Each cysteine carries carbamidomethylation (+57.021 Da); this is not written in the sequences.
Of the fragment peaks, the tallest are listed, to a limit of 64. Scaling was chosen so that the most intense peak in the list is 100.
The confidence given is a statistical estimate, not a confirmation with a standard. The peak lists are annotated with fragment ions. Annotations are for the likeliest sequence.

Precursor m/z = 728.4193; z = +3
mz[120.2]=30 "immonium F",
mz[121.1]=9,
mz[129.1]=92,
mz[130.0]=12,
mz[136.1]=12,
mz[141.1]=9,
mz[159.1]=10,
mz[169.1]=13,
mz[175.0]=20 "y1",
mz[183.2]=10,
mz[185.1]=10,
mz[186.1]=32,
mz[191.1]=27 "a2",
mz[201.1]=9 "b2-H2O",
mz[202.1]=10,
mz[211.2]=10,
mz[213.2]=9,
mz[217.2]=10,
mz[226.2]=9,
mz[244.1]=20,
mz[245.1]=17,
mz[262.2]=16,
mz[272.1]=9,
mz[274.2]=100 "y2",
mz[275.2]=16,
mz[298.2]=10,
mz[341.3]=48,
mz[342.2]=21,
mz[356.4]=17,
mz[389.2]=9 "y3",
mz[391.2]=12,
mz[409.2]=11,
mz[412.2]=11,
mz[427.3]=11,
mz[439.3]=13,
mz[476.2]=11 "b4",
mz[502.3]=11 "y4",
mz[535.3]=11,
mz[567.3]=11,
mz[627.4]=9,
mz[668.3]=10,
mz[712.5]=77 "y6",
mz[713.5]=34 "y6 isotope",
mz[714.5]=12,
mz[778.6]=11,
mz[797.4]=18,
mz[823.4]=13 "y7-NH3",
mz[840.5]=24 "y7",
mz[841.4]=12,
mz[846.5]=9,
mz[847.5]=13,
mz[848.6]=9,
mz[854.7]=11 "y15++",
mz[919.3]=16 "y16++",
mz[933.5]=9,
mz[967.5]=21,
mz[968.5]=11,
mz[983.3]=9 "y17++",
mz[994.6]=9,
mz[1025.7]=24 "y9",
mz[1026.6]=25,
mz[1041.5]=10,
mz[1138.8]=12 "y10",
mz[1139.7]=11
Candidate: AFKEDVLEILGKQPLIDVR [very high, 99%]
Formula: C100H167N25O29
Mass error: -0.0 ppm
Protein: Sulfurtransferase (MSMEG_1809, A0QTE3)
Protein's organism: Mycolicibacterium smegmatis
Residues the ladder does not order: A1-F2, D5-I9, G11-K12, P14-L15

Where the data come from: Taxonomy: Mycolicibacterium smegmatis. Conditions of this sample: material: whole cells; medium: Middlebrook 7H9; time: mid-exponential phase (OD600 0.8); genotype: wild type. Cleavage enzyme: trypsin. Recorded on Orbitrap Fusion. MS2 resolution: low (0.5 m/z tolerance).